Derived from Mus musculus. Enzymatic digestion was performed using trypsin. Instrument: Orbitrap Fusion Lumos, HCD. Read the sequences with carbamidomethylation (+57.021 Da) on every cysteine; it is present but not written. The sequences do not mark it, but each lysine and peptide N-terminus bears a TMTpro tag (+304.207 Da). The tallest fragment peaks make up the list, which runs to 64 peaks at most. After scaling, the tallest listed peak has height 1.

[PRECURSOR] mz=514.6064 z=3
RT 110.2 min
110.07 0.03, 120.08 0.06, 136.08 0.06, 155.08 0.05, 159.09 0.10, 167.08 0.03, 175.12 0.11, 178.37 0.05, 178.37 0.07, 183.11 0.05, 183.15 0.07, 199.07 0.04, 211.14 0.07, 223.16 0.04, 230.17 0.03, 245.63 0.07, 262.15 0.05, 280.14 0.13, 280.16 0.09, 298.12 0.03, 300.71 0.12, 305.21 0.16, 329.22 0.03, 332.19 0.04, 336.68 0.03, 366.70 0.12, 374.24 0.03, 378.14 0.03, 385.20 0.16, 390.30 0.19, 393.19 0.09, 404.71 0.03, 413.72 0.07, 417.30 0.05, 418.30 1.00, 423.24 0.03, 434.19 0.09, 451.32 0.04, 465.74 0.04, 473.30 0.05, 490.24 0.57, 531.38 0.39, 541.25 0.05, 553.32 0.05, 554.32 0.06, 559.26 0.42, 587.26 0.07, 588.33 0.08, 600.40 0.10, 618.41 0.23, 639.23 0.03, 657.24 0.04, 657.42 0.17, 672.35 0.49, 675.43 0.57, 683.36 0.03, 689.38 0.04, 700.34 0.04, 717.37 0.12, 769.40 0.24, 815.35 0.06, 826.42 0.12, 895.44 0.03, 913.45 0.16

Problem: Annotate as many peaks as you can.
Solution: 175.12 is y1 | 262.15 is y2 | 393.19 is y3 | 490.24 is y4 | 245.63 is y4 2+ | 657.24 is y5 | 434.19 is y7 2+ | 418.30 is b1 | 531.38 is b2 | 618.41 is b3 | 675.43 is b4 | 559.26 is y5-H3PO4 | 639.23 is y5-H2O | 280.14 is y5-H3PO4 2+ | 672.35 is y6-H3PO4 | 336.68 is y6-H3PO4 2+ | 769.40 is y7-H3PO4 | 385.20 is y7-H3PO4 2+ | 826.42 is y8-H3PO4 | 413.72 is y8-H3PO4 2+ | 913.45 is y9-H3PO4 | 600.40 is b3-H2O | 657.42 is b4-H2O | 390.30 is a1 | 155.08 is internal GP | 183.15 is internal PL-CO | 211.14 is internal PL | 378.14 is internal PLS[+79.9663] | 305.21 is intact tag

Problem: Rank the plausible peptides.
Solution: LISGPLS[+79.9663]PMSR 99%

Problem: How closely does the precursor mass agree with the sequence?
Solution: From the calculated m/z, 514.6076, an error of -2.3 ppm follows.

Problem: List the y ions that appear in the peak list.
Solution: y1, y2, y3, y4, y5 and y7.

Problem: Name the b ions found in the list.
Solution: b1, b2, b3 and b4.